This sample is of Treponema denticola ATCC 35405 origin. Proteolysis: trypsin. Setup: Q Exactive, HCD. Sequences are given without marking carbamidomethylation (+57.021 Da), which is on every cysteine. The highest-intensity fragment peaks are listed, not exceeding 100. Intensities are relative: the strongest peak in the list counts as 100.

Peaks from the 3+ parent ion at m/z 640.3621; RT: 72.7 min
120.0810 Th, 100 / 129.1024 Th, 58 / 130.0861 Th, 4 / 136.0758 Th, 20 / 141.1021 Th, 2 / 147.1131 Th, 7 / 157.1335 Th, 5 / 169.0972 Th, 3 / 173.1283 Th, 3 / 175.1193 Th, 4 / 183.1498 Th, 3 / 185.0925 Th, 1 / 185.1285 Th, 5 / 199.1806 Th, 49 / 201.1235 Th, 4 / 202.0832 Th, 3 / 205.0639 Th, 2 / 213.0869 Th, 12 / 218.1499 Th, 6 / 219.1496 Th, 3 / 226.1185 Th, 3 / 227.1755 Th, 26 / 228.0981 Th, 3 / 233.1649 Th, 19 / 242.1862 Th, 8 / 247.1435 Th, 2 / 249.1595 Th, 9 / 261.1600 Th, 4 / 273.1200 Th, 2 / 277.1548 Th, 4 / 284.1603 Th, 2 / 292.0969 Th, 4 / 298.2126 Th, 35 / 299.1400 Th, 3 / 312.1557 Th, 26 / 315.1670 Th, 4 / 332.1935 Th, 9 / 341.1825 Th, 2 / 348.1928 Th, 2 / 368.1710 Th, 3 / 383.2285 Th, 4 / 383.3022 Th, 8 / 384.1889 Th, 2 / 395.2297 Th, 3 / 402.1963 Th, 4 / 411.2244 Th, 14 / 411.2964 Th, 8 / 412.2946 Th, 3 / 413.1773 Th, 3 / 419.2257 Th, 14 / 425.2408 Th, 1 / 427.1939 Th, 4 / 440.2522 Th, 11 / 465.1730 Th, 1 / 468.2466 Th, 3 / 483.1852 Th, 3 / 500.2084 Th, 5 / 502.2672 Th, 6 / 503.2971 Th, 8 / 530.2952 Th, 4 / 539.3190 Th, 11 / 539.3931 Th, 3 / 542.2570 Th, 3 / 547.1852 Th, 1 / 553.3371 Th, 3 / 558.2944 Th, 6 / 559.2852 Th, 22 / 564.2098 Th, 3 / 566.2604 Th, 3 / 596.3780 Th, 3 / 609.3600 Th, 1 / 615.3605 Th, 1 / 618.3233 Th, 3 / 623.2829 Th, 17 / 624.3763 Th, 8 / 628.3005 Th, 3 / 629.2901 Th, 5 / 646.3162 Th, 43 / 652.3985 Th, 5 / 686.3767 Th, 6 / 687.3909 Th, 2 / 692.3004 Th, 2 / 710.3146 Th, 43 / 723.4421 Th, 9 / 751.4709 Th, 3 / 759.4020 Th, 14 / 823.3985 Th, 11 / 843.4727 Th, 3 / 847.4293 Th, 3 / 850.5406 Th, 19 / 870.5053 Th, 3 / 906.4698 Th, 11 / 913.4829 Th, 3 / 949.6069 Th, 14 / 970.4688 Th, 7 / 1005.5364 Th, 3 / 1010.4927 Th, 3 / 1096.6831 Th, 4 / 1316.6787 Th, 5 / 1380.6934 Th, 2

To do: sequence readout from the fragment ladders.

The neutral mass calculated from the precursor m/z 640.3621 and charge 3+ is 1918.064 Da.

y ions in order from the C-terminus, measured from water plus a proton (19.018):
y1 147.1131: +128.0953 = K
y2 218.1499: +71.0368 = A
y3 332.1935: +114.0436 = N
y4 419.2257: +87.0322 = S
y5 566.2604: +147.0347 = M(+15.99)
y6 623.2829: +57.0225 = G
y7 710.3146: +87.0317 = S
y8 823.3985: +113.0839 = L/I
y9 970.4688: +147.0703 = F
y? 1380.6934: +410.2246 = a gap, not read here
From the last y ion to the whole peptide (MH+): 538.38 = a gap, not read here

The b ions, taken from the N-terminus, build up from a proton (1.007):
b2 227.1755: +226.1682 = possibly L/I + L/I
b3 298.2126: +71.0371 = A
b4 411.2964: +113.0838 = L/I
b5 539.3931: +128.0967 = K
b7 751.4709: +212.0778 = a gap consistent with D + P
b8 850.5406: +99.0697 = V
b9 949.6069: +99.0663 = V
b10 1096.6831: +147.0762 = F

The steps fix {226.1682}ALK{212.0778}VVFLSGM(ox)SNAK, where a mass stands for residues that they leave open. Read L as L or I.

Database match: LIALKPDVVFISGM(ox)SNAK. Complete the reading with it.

226.1682 Da is LI, whose residues add up to 226.168.
212.0778 Da is PD, whose residues add up to 212.080.
The whole peptide comes to 1918.060 Da, against 1918.064 measured.

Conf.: 0.99
Interpreted peaks:
  120.0810 immonium F
  129.1024 y1-H2O
  130.0861 y1-NH3
  147.1131 y1
  157.1335 internal IA-CO
  185.0925 internal PD-CO
  185.1285 internal IA
  199.1806 a2
  201.1235 y2-NH3
  202.0832 internal SN
  205.0639 internal GM(ox)
  213.0869 internal PD
  218.1499 y2
  219.1496 internal VF-CO
  227.1755 b2
  233.1649 internal FI-CO
  242.1862 internal LK
  247.1435 internal VF
  261.1600 internal FI
  273.1200 internal SNA
  292.0969 internal SGM(ox)
  298.2126 b3
  312.1557 internal PDV
  315.1670 y3-NH3
  332.1935 y3
  341.1825 internal KPD
  348.1928 internal FIS
  383.3022 a4
  402.1963 y4-NH3
  411.2244 internal PDVV
  411.2964 b4
  419.2257 y4
  440.2522 internal KPDV
  539.3931 b5
  558.2944 internal PDVVF
  559.2852 y6-CH4SO
  566.2604 y5
  596.3780 b11-H2O²⁺
  623.2829 y6
  646.3162 y7-CH4SO
  692.3004 y7-H2O
  710.3146 y7
  751.4709 b7
  759.4020 y8-CH4SO
  823.3985 y8
  850.5406 b8
  906.4698 y9-CH4SO
  949.6069 b9
  970.4688 y9
  1005.5364 y10-CH4SO
  1096.6831 b10
  1316.6787 y13-CH4SO
  1380.6934 y13